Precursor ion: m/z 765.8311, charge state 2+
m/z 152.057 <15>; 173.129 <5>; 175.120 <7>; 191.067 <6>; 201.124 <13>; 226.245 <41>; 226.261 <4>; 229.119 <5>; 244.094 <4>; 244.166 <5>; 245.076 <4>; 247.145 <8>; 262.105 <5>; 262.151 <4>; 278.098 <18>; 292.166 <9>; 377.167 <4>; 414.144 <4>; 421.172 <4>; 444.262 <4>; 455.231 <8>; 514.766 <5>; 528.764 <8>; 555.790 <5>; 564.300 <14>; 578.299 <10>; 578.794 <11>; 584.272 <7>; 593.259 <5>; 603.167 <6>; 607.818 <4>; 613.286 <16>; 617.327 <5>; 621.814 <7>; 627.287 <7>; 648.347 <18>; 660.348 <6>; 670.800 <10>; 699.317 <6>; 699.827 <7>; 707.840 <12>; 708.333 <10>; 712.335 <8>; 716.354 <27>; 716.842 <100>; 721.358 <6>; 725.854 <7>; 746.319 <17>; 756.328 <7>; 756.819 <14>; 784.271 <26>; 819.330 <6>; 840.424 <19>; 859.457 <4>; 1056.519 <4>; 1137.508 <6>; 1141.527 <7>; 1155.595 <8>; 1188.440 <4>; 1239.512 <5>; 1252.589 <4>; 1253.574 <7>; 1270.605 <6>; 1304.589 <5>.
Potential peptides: {"KYYEQKS(ph)FVSGD": 0.99}
PTMs: phosphorylation on S7
Calculated mass: 1529.6439 Da
Precursor error: +2.4 ppm
Bonds covered: 9 of 11
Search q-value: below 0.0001
Measured neutral mass: 1529.648 Da
Stretches of unproven order: K1-Y2, S7-F8
Ions assigned:
m/z 152.057 <15> unknown; 173.129 <5> unknown; 175.120 <7> unknown; 191.067 <6> y2+; 201.124 <13> unknown; 226.245 <41> unknown; 226.261 <4> unknown; 229.119 <5> unknown; 244.094 <4> unknown; 244.166 <5> unknown; 245.076 <4> unknown; 247.145 <8> internal FV; 262.105 <5> unknown; 262.151 <4> unknown; 278.098 <18> y3+; 292.166 <9> b2+; 377.167 <4> y4+; 414.144 <4> internal S(ph)FV; 421.172 <4> internal YEQ; 444.262 <4> unknown; 455.231 <8> b3+; 514.766 <5> unknown; 528.764 <8> b8-H3PO4++; 555.790 <5> unknown; 564.300 <14> unknown; 578.299 <10> b9-H3PO4++; 578.794 <11> unknown; 584.272 <7> b4+; 593.259 <5> y6-H3PO4+; 603.167 <6> unknown; 607.818 <4> unknown; 613.286 <16> unknown; 617.327 <5> unknown; 621.814 <7> b10-H3PO4++; 627.287 <7> b9++; 648.347 <18> unknown; 660.348 <6> unknown; 670.800 <10> b10++; 699.317 <6> b11++; 699.827 <7> unknown; 707.840 <12> unknown; 708.333 <10> unknown; 712.335 <8> b5+; 716.354 <27> unknown; 716.842 <100> parent-H3PO4++; 721.358 <6> y7-H3PO4+; 725.854 <7> unknown; 746.319 <17> unknown; 756.328 <7> unknown; 756.819 <14> parent-H2O++; 784.271 <26> unknown; 819.330 <6> y7+; 840.424 <19> b6+; 859.457 <4> unknown; 1056.519 <4> b8-H3PO4+; 1137.508 <6> unknown; 1141.527 <7> y10-H3PO4+; 1155.595 <8> b9-H3PO4+; 1188.440 <4> unknown; 1239.512 <5> y10+; 1252.589 <4> unknown; 1253.574 <7> b9+; 1270.605 <6> unknown; 1304.589 <5> y11-H3PO4+.

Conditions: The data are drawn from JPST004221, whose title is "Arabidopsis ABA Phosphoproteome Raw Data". The sample derives from Arabidopsis thaliana. Sample conditions: strain: Col-0; genotype: wild type; material: root; treatment: abscisic acid (ABA); dose: 50 µM; time: 0 min; extract: phosphopeptide enrichment (HAMMOC). Proteolytic enzyme: trypsin. Instrument: Q Exactive (fragmentation by HCD).